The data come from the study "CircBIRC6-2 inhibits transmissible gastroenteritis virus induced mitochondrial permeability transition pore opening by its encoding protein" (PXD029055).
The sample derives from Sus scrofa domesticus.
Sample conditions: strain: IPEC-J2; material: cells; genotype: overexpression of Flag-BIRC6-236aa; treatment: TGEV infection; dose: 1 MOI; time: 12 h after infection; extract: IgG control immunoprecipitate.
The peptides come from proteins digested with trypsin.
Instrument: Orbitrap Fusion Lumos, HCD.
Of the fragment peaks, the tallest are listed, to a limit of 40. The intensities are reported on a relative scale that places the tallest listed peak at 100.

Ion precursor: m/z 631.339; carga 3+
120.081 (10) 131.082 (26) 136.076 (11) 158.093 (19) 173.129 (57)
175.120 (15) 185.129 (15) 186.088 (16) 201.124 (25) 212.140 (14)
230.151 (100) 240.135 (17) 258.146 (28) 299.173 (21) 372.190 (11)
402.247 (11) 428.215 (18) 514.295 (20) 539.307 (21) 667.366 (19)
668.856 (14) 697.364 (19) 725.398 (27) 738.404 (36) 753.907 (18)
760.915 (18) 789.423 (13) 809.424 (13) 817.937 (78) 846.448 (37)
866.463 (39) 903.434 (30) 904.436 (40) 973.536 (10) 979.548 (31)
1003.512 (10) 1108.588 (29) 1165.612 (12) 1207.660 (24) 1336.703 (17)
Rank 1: (+57.02)-TVNALEVELQAQHNLR
Estimated probability: 55%
Competing matches: none close
Neutral mass: 1890.995 Da
Peak identities: 230.151 a2, 817.937 y14++, 866.463 y7, 738.404 y6, 979.548 y8, 1108.588 y9, 258.146 b2, 725.398 y12++, 131.082 a1, 1207.660 y10, 539.307 y4, 299.173 NAL internal, 667.366 y5, 158.093 y1-NH3, 428.215 NALE internal, 760.915 y13++, 240.135 b2-H2O, 1336.703 y11, 186.088 NA internal, 185.129 AL internal, 175.120 y1, 668.856 y11++, 809.424 y14-NH3++, 372.190 b3, 402.247 y3